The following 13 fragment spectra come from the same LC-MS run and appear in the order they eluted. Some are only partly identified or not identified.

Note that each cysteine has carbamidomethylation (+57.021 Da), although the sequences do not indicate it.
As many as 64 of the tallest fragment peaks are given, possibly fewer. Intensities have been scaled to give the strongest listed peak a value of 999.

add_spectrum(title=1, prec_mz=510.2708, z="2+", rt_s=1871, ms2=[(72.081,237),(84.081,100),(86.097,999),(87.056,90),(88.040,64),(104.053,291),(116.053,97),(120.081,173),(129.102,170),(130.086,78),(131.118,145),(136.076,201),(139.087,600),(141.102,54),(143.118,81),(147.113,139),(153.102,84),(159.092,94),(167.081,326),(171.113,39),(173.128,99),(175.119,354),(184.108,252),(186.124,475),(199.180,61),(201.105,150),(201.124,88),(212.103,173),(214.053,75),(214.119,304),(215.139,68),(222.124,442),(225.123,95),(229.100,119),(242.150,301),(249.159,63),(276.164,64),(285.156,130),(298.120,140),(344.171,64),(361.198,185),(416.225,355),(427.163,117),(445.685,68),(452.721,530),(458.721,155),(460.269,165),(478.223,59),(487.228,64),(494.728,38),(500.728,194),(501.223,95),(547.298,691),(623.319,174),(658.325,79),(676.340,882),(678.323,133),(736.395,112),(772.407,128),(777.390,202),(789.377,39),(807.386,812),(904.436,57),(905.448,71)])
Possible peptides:
  IQVFDPSGR at M+1 (prob. 0.80)
Identified fragments:
* 72.081 = V immonium
* 86.097 = L/I immonium
* 88.040 = D immonium
* 120.081 = F immonium
* 175.119 = y1
* 225.123 = b2-NH3
* 242.150 = b2
* 416.225 = y4
* 678.323 = y6
* 777.390 = y7
* 905.448 = y8

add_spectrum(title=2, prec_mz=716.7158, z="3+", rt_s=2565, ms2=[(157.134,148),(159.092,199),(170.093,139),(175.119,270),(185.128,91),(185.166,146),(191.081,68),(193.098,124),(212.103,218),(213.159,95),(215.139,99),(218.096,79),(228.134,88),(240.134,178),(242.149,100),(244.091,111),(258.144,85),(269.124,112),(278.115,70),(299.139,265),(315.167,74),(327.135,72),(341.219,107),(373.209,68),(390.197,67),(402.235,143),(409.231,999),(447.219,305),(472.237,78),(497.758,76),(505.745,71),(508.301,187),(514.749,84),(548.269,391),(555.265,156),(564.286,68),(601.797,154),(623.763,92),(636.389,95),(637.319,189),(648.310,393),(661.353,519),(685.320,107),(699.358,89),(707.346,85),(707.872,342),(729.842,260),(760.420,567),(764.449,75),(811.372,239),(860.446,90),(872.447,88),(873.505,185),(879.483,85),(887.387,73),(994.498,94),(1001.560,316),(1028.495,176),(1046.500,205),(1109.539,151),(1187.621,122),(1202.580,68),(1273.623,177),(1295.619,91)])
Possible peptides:
  ALEKLDSDSSVGAIVITGNEK at M+2 (prob. 0.99)
Identified fragments:
* 157.134 = a2
* 185.128 = b2
* 228.134 = int. VGA
* 242.149 = int. GAI
* 258.144 = y2-H2O
* 315.167 = int. SVGA
* 341.219 = int. VGAI
* 390.197 = y3
* 447.219 = y4
* 514.749 = b10-H2O++
* 548.269 = y5
* 564.286 = b11-H2O++
* 601.797 = b12++
* 637.319 = b13++
* 661.353 = y6
* 760.420 = y7
* 872.447 = b8
* 873.505 = y8
* 1001.560 = y10
* 1028.495 = b10-H2O
* 1046.500 = b10
* 1202.580 = b12
* 1273.623 = b13

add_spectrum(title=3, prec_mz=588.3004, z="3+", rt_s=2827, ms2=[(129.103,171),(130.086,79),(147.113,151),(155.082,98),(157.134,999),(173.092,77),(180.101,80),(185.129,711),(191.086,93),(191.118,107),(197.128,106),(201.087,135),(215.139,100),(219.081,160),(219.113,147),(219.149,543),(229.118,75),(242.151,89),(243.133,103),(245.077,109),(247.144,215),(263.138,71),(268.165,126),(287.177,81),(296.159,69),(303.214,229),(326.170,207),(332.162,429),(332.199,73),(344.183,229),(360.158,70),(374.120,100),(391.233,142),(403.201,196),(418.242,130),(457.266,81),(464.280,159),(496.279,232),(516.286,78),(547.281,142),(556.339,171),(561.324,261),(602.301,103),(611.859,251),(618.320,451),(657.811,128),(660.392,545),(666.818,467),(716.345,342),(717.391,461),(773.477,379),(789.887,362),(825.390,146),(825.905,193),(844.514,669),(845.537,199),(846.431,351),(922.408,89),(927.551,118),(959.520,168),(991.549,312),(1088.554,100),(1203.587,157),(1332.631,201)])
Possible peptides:
  DELAKDEISVGSVAGGGR at M+3 (prob. 0.50)
  IETTCISQIKVDNNK (prob. 0.05)
Identified fragments, assuming the first:
* 245.077 = b2
* 516.286 = y6
* 602.301 = y13++
* 846.431 = y10
* 959.520 = y11
* 1088.554 = y12
* 1203.587 = y13

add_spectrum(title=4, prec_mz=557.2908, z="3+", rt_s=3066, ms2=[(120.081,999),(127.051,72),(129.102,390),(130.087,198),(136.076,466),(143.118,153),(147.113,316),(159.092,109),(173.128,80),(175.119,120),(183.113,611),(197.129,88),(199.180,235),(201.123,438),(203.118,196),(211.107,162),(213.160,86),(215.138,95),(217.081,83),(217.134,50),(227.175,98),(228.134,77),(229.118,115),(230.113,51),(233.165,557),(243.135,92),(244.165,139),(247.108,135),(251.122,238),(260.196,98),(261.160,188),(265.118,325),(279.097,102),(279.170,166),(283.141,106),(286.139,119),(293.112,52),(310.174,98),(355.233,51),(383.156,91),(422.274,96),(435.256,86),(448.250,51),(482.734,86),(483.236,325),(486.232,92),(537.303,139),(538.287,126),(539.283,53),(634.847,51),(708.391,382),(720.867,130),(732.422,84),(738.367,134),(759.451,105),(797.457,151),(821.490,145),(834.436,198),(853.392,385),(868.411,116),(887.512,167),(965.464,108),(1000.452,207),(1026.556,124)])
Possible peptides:
  EVGDLETQFIDFKK at M+1 (prob. 0.99)
Identified fragments:
* 120.081 = F immonium
* 129.102 = y1-H2O
* 130.087 = y1-NH3
* 147.113 = y1
* 201.123 = a2
* 211.107 = b2-H2O
* 229.118 = b2
* 286.139 = b3
* 383.156 = b4-H2O
* 422.274 = y3
* 537.303 = y4
* 634.847 = y10++
* 720.867 = y12++
* 797.457 = y6
* 1026.556 = y8

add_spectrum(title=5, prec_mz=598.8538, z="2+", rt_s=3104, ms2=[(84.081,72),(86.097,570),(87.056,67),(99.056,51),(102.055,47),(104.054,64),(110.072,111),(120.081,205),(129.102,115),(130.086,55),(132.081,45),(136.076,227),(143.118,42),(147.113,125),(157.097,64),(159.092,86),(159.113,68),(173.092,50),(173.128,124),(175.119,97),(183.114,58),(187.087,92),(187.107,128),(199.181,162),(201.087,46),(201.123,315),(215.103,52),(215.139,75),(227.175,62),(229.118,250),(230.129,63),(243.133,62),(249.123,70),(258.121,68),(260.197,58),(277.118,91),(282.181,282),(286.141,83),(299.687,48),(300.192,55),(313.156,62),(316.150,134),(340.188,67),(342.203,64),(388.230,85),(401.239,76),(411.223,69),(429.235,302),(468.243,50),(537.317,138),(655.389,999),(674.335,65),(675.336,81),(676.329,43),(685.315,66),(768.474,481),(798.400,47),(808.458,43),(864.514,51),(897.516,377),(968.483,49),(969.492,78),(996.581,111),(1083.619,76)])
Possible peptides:
  LSVEIGPLGGVR (prob. 0.99)
Identified fragments:
* 86.097 = L/I immonium
* 102.055 = E immonium
* 129.102 = int. GV-CO
* 157.097 = int. GV
* 159.113 = int. SV-CO
* 173.128 = a2
* 175.119 = y1
* 183.114 = b2-H2O
* 187.107 = int. SV
* 201.123 = b2
* 215.139 = int. EI-CO
* 229.118 = int. VE
* 243.133 = int. EI
* 282.181 = b3-H2O
* 299.687 = y6++
* 300.192 = b3
* 316.150 = int. SVE
* 342.203 = int. VEI
* 388.230 = y4
* 401.239 = a4
* 411.223 = b4-H2O
* 429.235 = b4
* 655.389 = y7
* 768.474 = y8
* 897.516 = y9
* 996.581 = y10
* 1083.619 = y11

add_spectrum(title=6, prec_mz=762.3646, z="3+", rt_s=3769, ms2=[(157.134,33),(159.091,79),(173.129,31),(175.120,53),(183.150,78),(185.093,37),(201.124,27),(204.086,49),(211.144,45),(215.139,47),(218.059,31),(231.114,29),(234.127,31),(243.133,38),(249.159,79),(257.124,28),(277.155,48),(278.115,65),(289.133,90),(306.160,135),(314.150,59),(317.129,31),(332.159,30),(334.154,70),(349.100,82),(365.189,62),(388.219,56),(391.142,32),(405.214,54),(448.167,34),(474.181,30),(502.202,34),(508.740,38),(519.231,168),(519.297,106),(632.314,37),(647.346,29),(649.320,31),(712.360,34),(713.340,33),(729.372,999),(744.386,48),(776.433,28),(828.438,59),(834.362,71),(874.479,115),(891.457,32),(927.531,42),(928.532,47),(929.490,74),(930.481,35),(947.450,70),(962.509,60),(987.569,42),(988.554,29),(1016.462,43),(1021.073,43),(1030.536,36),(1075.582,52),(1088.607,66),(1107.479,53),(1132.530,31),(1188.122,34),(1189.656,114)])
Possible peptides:
  YIQQN(deam)GEICFTTVPLPSCR at M+1 (prob. 0.85)
Identified fragments:
* 173.129 = int. TV-CO
* 175.120 = y1
* 183.150 = int. PL-CO
* 185.093 = int. PS
* 201.124 = int. TV
* 211.144 = int. PL
* 215.139 = int. EI-CO
* 243.133 = int. EI
* 249.159 = a2
* 257.124 = int. QQ
* 277.155 = b2
* 365.189 = y6++
* 405.214 = b3
* 519.231 = y4
* 632.314 = y5
* 729.372 = y6
* 828.438 = y7
* 834.362 = b7
* 929.490 = y8
* 947.450 = b8
* 1030.536 = y9
* 1107.479 = b9

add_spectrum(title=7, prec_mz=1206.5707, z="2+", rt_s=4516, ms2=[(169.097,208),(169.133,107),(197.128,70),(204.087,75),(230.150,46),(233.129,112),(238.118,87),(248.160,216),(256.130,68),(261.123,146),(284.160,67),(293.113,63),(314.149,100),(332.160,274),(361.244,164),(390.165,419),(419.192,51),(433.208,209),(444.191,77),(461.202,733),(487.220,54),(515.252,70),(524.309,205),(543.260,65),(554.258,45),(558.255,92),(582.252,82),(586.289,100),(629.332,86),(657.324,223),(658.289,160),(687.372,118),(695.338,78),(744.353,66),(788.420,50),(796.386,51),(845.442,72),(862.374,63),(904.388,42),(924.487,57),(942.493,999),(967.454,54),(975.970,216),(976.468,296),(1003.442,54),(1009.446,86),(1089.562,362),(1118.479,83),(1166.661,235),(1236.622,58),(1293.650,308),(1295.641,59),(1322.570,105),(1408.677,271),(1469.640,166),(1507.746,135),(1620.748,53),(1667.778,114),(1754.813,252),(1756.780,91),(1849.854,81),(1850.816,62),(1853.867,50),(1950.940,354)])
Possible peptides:
  APYEPVSCVDGFFPGTYYLTK at M+1 (prob. 0.99)
Identified fragments:
* 169.097 = b2
* 169.133 = int. PV-CO
* 197.128 = int. PV
* 230.150 = y2-H2O
* 233.129 = int. PY-CO
* 238.118 = int. PGT-H2O
* 248.160 = y2
* 256.130 = int. PGT
* 261.123 = int. PY
* 284.160 = int. PVS
* 293.113 = int. YE
* 314.149 = b3-H2O
* 332.160 = b3
* 361.244 = y3
* 390.165 = int. PYE
* 419.192 = int. VDGF
* 433.208 = a4
* 444.191 = int. PVSC
* 461.202 = b4
* 487.220 = int. PYEP
* 524.309 = y4
* 543.260 = int. PVSCV
* 558.255 = b5
* 582.252 = int. PGTYY
* 586.289 = int. PYEPV
* 629.332 = a6
* 657.324 = b6
* 658.289 = int. PVSCVD
* 687.372 = y5
* 695.338 = int. PGTYYL
* 744.353 = b7
* 788.420 = y6
* 845.442 = y7
* 904.388 = b8
* 924.487 = y8-H2O
* 942.493 = y8
* 967.454 = y17-NH3++
* 975.970 = y17++
* 976.468 = y17++ iso1
* 1089.562 = y9
* 1118.479 = b10
* 1236.622 = y10
* 1293.650 = y11
* 1322.570 = b12
* 1408.677 = y12
* 1469.640 = b13
* 1507.746 = y13
* 1667.778 = y14
* 1754.813 = y15
* 1853.867 = y16
* 1950.940 = y17

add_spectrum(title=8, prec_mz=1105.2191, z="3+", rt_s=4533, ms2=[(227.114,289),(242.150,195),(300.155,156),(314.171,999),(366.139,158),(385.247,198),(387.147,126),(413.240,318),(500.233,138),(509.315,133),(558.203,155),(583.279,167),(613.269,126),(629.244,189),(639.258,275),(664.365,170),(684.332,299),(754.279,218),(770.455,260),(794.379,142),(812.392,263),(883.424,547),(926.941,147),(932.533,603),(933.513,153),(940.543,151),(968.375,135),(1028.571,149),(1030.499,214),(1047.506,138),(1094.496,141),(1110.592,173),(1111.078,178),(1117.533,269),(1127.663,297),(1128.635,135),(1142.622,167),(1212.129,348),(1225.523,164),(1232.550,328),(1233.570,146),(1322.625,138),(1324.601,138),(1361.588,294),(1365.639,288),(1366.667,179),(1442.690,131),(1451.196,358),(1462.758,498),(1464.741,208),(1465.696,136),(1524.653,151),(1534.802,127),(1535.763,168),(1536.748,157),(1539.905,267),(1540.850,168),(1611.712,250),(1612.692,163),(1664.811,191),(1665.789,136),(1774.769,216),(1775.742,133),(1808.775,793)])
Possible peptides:
  IAEVPQPIHLQTLVYSYEDSFAQTNEIHA (prob. 0.99)
Identified fragments:
* 227.114 = y2
* 242.150 = int. LQ
* 300.155 = int. AEV
* 314.171 = b3
* 385.247 = a4
* 413.240 = b4
* 583.279 = y5
* 664.365 = b12++
* 684.332 = y6
* 770.455 = b14++
* 794.379 = y7-H2O
* 812.392 = y7
* 883.424 = y8
* 1030.499 = y9
* 1117.533 = y10
* 1232.550 = y11
* 1233.570 = y21++
* 1361.588 = y12
* 1442.690 = y25-NH3++
* 1451.196 = y25++
* 1524.653 = y13
* 1535.763 = b27-NH3++
* 1539.905 = b14
* 1611.712 = y14
* 1774.769 = y15

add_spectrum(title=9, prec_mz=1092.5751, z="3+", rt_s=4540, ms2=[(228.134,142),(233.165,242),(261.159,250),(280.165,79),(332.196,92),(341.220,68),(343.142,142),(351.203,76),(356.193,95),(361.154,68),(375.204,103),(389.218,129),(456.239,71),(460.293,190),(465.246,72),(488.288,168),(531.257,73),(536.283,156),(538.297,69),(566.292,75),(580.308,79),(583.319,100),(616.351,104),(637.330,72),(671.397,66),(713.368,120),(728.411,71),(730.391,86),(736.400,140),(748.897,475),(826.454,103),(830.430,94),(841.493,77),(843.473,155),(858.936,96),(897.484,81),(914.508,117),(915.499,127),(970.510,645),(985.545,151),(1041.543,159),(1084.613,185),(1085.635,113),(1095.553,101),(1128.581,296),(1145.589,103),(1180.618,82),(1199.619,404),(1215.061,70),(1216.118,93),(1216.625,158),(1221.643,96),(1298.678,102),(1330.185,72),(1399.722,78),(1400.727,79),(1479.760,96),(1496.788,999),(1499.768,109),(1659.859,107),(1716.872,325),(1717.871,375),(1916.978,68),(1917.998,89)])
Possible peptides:
  FLAGVQNLAAVCLSIGYPTVASAPHSIANGFK at M+2 (prob. 0.99)
Identified fragments:
* 228.134 = int. VQ
* 233.165 = a2
* 261.159 = b2
* 332.196 = b3
* 341.220 = int. LAGV
* 343.142 = int. CLS-H2O
* 351.203 = y3
* 356.193 = int. QNL
* 361.154 = int. CLS
* 389.218 = b4
* 460.293 = a5
* 465.246 = y4
* 488.288 = b5
* 536.283 = y5
* 616.351 = b6
* 713.368 = b7-NH3
* 730.391 = b7
* 736.400 = y7
* 748.897 = y15++
* 826.454 = b8-NH3
* 830.430 = y16++
* 843.473 = b8
* 858.936 = y17++
* 897.484 = b9-NH3
* 914.508 = b9
* 970.510 = y9
* 985.545 = b10
* 1041.543 = y10
* 1084.613 = b11
* 1095.553 = y21++
* 1128.581 = y11
* 1180.618 = y23++
* 1199.619 = y12
* 1216.118 = y24++
* 1216.625 = y24++ iso1
* 1298.678 = y13
* 1399.722 = y14
* 1400.727 = y14 iso1
* 1479.760 = y15-NH3
* 1496.788 = y15
* 1659.859 = y16
* 1716.872 = y17
* 1717.871 = y17 iso1
* 1916.978 = y19

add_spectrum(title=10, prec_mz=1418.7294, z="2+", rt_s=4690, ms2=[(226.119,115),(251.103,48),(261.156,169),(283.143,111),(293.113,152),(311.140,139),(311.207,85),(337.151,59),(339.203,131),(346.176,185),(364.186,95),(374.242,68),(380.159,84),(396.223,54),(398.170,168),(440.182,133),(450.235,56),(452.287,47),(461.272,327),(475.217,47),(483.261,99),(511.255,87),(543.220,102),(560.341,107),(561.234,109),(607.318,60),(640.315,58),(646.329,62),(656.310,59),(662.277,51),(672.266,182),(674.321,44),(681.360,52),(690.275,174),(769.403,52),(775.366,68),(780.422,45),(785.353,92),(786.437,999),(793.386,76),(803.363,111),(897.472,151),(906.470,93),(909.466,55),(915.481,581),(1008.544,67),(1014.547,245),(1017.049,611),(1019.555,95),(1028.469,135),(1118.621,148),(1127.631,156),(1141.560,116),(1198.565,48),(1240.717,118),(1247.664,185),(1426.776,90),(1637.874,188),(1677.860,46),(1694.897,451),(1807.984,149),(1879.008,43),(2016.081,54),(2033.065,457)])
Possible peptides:
  ISYFYEPGALGPNGELLVEPEVSLNK at M+1 (prob. 0.99)
Identified fragments:
* 226.119 = int. PGA
* 251.103 = int. SY
* 261.156 = y2
* 283.143 = int. YF-CO
* 293.113 = int. YE
* 311.140 = int. YF
* 339.203 = int. PGAL
* 346.176 = b3-H2O
* 364.186 = b3
* 374.242 = y3
* 380.159 = int. SYF-H2O
* 396.223 = int. PGALG
* 398.170 = int. SYF
* 440.182 = int. FYE
* 461.272 = y4
* 483.261 = a4
* 511.255 = b4
* 560.341 = y5
* 561.234 = int. SYFY
* 656.310 = b5-H2O
* 674.321 = b5
* 769.403 = y7-NH3
* 775.366 = a6
* 785.353 = b6-H2O
* 786.437 = y7
* 803.363 = b6
* 897.472 = y8-H2O
* 915.481 = y8
* 1008.544 = y20-NH3++
* 1014.547 = y9
* 1017.049 = y20++
* 1028.469 = b9
* 1127.631 = y10
* 1141.560 = b10
* 1198.565 = b11
* 1240.717 = y11
* 1426.776 = y13
* 1637.874 = y15
* 1677.860 = y16-NH3
* 1694.897 = y16
* 1807.984 = y17
* 1879.008 = y18
* 2016.081 = y20-NH3

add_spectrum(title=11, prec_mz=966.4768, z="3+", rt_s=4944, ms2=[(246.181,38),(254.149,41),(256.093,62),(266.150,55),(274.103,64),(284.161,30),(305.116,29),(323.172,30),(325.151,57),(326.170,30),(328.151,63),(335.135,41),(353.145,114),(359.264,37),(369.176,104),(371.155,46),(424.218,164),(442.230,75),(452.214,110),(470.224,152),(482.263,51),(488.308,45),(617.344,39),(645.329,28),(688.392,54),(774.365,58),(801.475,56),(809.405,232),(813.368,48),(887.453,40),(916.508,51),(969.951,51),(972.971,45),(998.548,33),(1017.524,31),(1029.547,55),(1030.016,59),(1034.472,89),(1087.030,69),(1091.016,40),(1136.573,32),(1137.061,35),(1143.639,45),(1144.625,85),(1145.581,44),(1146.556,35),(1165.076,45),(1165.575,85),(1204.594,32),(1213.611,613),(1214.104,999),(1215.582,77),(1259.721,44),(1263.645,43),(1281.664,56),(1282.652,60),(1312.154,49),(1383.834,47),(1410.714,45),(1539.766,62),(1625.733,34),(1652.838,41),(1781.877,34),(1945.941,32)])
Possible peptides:
  EGSPVPGVDLYEIEEHDIDIAEELVK at M+2 (prob. 0.99)
Identified fragments:
* 246.181 = y2
* 254.149 = int. VPG
* 256.093 = b3-H2O
* 266.150 = int. SPV-H2O
* 274.103 = b3
* 284.161 = int. SPV
* 353.145 = b4-H2O
* 359.264 = y3
* 369.176 = int. PGVD
* 371.155 = b4
* 442.230 = a5
* 452.214 = b5-H2O
* 470.224 = b5
* 482.263 = int. PGVDL
* 488.308 = y4
* 617.344 = y5
* 645.329 = int. PGVDLY
* 688.392 = y6
* 801.475 = y7
* 916.508 = y8
* 972.971 = y16++
* 1087.030 = y18++
* 1136.573 = y19++
* 1144.625 = y10
* 1165.076 = y20++
* 1165.575 = y20++ iso1
* 1204.594 = y21-H2O++
* 1213.611 = y21++
* 1214.104 = y21++ iso1
* 1263.645 = y11-H2O
* 1281.664 = y11
* 1410.714 = y12
* 1539.766 = y13
* 1652.838 = y14
* 1781.877 = y15

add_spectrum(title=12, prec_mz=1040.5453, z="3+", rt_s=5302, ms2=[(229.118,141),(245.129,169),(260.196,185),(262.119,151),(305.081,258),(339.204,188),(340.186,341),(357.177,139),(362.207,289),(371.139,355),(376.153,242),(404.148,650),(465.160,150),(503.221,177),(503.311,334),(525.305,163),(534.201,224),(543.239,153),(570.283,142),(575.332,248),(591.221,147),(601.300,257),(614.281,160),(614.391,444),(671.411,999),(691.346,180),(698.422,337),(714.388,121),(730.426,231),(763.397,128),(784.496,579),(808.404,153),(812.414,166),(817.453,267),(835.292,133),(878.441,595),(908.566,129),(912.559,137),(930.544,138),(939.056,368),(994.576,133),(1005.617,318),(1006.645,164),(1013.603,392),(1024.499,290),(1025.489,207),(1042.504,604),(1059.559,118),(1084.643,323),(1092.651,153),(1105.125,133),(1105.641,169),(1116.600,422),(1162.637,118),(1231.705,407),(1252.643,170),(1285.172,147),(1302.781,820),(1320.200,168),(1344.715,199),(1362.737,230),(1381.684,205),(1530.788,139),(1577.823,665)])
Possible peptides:
  SPLTGNELTEPIEFNLMFATQIGPSGLIK at M+2 (prob. 0.98)
Identified fragments:
* 260.196 = y2
* 340.186 = int. EPI
* 357.177 = int. NEL
* 570.283 = b6
* 601.300 = int. PIEFN
* 614.391 = y6
* 671.411 = y7
* 784.496 = y8
* 812.414 = b8
* 912.559 = y9
* 1013.603 = y10
* 1024.499 = b10-H2O
* 1025.489 = b10-NH3
* 1042.504 = b10
* 1084.643 = y11
* 1231.705 = y12
* 1252.643 = b12
* 1344.715 = y13-H2O
* 1362.737 = y13
* 1381.684 = b13

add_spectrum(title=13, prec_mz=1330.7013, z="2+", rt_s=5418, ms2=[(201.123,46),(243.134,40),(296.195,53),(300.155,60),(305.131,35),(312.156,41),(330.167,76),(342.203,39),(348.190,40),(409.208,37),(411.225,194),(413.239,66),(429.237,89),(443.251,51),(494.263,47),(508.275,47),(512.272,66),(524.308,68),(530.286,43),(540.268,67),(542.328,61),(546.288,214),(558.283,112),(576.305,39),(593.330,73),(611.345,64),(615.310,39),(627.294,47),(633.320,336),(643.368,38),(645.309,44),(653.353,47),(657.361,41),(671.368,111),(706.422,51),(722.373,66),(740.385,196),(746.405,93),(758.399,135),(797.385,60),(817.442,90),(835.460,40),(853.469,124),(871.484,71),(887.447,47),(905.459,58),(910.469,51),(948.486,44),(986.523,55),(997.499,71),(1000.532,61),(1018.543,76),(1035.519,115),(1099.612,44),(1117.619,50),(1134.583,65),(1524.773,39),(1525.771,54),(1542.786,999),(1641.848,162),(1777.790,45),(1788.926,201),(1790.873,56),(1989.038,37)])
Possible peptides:
  LDLSLESIFVPDPVVSMAISPTNSK at M+1 (prob. 0.99)
Identified fragments:
* 201.123 = a2
* 243.134 = int. LE
* 296.195 = int. PVV
* 312.156 = int. VPD
* 330.167 = int. SLE
* 342.203 = b3
* 348.190 = y3
* 409.208 = int. VPDP
* 411.225 = b4-H2O
* 429.237 = b4
* 443.251 = int. LSLE
* 508.275 = int. PDPVV
* 524.308 = b5-H2O
* 542.328 = b5
* 546.288 = y5
* 615.310 = y6-H2O
* 633.320 = y6
* 643.368 = a6
* 653.353 = b6-H2O
* 671.368 = b6
* 740.385 = b7-H2O
* 746.405 = y7
* 758.399 = b7
* 817.442 = y8
* 853.469 = b8-H2O
* 871.484 = b8
* 948.486 = y9
* 986.523 = y19-NH3++
* 1000.532 = b9-H2O
* 1018.543 = b9
* 1035.519 = y10
* 1099.612 = b10-H2O
* 1117.619 = b10
* 1134.583 = y11
* 1524.773 = y15-H2O
* 1525.771 = y15-NH3
* 1542.786 = y15
* 1641.848 = y16
* 1788.926 = y17
* 1989.038 = y19

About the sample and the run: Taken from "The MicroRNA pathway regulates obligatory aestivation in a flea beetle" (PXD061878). Source species: Psylliodes chrysocephalus. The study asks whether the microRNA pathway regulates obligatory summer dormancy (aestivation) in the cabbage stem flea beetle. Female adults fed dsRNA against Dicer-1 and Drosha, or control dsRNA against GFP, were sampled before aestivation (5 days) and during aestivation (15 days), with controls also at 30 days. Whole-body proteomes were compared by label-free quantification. Recorded for this sample: material: whole body, adult females (pool of 4). Protease for the digest: trypsin. Instrument used: Q Exactive. Fragmentation used: HCD.